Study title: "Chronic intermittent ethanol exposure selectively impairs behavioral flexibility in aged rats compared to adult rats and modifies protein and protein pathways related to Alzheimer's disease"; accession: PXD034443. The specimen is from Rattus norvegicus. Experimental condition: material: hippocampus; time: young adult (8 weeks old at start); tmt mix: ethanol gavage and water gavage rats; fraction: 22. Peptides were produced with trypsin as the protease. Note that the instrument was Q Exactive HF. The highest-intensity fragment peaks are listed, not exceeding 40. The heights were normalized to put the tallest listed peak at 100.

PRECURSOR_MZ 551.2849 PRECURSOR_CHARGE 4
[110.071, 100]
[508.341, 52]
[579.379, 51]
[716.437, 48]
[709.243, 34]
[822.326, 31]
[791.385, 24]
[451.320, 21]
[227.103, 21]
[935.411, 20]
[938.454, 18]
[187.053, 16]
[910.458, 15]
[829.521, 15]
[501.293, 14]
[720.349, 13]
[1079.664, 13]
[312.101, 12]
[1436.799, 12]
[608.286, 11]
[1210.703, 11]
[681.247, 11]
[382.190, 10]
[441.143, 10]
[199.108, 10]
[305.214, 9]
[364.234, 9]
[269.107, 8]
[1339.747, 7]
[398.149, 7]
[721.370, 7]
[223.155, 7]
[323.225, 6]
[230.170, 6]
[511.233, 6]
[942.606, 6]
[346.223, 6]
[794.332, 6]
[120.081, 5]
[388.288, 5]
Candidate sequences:
#1 (tmtpro)-HM(ox)MAFIEQEANEK(tmtpro) 50%
#2 (tmtpro)-HMM(ox)AFIEQEANEK(tmtpro) 40%
Measured neutral mass: 2201.110 Da
Annotated peaks (top candidate):
* 110.07 = immonium H
* 120.08 = immonium F
* 305.21 = intact tag
* 451.32 = y1
* 720.35 = b3
* 791.39 = b4
* 910.46 = a5
* 938.45 = b5